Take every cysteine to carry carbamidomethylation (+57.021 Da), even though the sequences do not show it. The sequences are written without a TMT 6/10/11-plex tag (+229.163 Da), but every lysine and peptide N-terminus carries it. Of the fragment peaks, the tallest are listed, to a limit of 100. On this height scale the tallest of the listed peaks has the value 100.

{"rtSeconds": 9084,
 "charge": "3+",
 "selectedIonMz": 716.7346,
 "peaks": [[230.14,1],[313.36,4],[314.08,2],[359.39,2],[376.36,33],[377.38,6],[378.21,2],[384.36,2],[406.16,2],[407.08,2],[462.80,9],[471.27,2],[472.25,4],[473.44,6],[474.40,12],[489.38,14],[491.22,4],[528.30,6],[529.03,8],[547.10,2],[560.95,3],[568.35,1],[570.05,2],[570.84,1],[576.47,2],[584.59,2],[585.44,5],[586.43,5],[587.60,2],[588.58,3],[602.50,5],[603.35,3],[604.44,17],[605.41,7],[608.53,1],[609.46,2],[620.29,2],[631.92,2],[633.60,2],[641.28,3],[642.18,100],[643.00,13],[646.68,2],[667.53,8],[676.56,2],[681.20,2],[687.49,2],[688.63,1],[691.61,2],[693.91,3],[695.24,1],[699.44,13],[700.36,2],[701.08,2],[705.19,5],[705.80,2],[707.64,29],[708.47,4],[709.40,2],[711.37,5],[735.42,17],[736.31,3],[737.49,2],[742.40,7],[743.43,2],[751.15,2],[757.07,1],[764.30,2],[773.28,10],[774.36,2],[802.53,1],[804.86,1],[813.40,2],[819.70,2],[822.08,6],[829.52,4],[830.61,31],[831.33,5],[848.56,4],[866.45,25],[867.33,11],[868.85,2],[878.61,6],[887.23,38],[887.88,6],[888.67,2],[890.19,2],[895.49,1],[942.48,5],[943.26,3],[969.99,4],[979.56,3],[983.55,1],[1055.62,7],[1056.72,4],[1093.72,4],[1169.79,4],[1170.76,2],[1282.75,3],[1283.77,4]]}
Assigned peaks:
ion	m/z
b11++	642.18
b15++	887.23
y1	376.36
b14++	830.61
b12++	707.64
y5	866.45
y4	735.42
y3	604.44
y2	489.38
y5 iso1	867.33
b13++	773.28
b8-H2O++	462.80
y3 iso1	605.41
b6	742.40
b9	1055.62
b9++	528.30
y1 iso1	377.38
b8	942.48
y3-H2O	586.43
b10++	585.44
b7	829.52
b9 iso1	1056.72
y5-H2O	848.56
y7	1093.72
b10	1169.79
b11	1282.75
y4 iso1	736.31
y6	979.56
b6 iso1	743.43
b10 iso1	1170.76
y3-H2O iso1	587.60
Best match: GGGNQVSLLNIMMDLK
Certainty: high
Next best: n/a
Modifications: only the fixed ones
Molecular formula: C87[13C]8H164N22[15N]2O27S2
Theoretical neutral mass: 2147.1848 Da
Precursor mass error: -1.3 ppm
Share of listed intensity explained: 66%
Cleavages seen: 10 of 15
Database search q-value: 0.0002
Order taken from the database: G1-V6

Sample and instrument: Sample organism: Homo sapiens. Enzyme used for proteolysis: trypsin. Tandem mass spectra were obtained on Orbitrap Fusion Lumos by means of CID fragmentation. Fragment m/z values are accurate only to about 0.5.